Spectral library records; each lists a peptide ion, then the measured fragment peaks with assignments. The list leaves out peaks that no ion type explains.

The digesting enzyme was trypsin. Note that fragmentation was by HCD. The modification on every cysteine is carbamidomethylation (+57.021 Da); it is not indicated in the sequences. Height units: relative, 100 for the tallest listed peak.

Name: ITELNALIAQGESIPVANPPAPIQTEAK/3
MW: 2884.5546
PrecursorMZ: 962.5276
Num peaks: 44
186.087 3 internal NA
197.128 12 b2-H2O
218.150 3 y2
266.150 3 internal PPA
268.165 11 internal PVA
299.171 3 internal LNA
315.130 4 internal QGE
326.171 5 b3-H2O
344.181 4 b3
382.208 19 internal PVAN
412.255 3 internal LNAL
448.240 2 y4
457.265 2 b4
477.766 3 y9(2+)
479.261 2 internal PVANP
526.292 39 y10(2+)
576.299 3 y5
624.334 5 b6-H2O
625.319 6 b6-NH3
642.345 10 b6
716.893 11 y14(2+)
727.434 2 a7
737.419 5 b7-H2O
738.404 8 b7-NH3
755.429 14 b7
786.435 21 y7
850.501 4 b8-H2O
851.491 5 b8-NH3
857.473 5 y8
868.513 10 b8
939.550 5 b9
954.524 31 y9
1033.568 4 y10-H2O
1051.578 100 y10
1067.609 6 b10
1124.631 2 b11
1148.595 4 y11-NH3
1165.620 17 y11
1236.658 10 y12
1322.693 5 b13-H2O
1323.695 6 b13-H2O+i
1340.703 3 b13
1415.753 4 y14-NH3
1432.777 30 y14
Match confidence: very high, 99%